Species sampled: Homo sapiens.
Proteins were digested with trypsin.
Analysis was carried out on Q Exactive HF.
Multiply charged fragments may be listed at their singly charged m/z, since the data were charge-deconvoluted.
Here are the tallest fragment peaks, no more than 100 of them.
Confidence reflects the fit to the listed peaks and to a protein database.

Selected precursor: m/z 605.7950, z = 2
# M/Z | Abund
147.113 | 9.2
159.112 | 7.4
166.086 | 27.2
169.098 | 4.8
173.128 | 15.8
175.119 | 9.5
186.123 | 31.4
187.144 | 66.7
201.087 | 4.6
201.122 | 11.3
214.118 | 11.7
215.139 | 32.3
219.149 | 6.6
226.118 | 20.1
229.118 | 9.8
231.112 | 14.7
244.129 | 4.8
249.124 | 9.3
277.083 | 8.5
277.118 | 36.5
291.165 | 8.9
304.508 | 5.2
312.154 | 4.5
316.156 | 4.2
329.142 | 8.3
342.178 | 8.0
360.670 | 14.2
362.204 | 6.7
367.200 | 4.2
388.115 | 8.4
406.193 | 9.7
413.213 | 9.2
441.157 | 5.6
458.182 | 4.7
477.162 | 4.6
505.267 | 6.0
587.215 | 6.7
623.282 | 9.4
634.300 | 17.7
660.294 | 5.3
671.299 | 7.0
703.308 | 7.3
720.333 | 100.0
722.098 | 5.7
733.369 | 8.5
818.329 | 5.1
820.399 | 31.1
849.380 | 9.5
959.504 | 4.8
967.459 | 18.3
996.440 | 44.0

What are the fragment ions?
{"y(1)": 147.11, "b(3)-H2O": 226.12, "b(3)": 244.13, "y(3)": 291.17, "y(4)": 406.19, "y(5)": 505.27, "y(6)": 634.30, "y(7)": 733.37, "y(8)": 820.40, "y(9)": 967.46}

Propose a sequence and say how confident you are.
1. GSVFSVEVDGSK | 90%

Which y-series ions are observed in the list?
y1, y3, y4, y5, y6, y7, y8 and y9.